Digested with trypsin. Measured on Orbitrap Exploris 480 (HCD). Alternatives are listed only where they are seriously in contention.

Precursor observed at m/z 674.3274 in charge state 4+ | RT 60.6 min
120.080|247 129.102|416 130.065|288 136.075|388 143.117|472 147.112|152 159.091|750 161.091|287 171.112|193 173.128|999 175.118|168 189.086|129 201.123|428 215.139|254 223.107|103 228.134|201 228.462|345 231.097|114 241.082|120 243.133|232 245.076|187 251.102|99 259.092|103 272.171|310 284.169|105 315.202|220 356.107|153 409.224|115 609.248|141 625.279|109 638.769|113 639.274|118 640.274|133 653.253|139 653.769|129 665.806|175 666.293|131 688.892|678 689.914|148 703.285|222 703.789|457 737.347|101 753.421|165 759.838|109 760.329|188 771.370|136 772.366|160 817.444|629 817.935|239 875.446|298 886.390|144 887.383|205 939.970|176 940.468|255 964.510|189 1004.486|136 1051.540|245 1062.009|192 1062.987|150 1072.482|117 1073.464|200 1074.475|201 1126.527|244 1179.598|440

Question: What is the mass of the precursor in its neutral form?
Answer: In daltons, 2693.280, from (m/z − 1.00728) × 4.

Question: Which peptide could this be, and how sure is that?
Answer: SILEEDEEDEEPPRVLLYHEPR
Probability: 99%

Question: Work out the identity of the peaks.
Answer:
136.075,imm(Y)
173.128,a2
175.118,y1
201.123,b2
272.171,y2
688.892,y11 2+
753.421,y12 2+
817.935,y13 2+
875.446,y14 2+
939.970,y15 2+
940.468,y15 2+ iso1
1004.486,y16 2+
1062.009,y17 2+
1126.527,y18 2+

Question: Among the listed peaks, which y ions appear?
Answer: y1, y2, y11, y12, y13, y14, y15, y16, y17 and y18.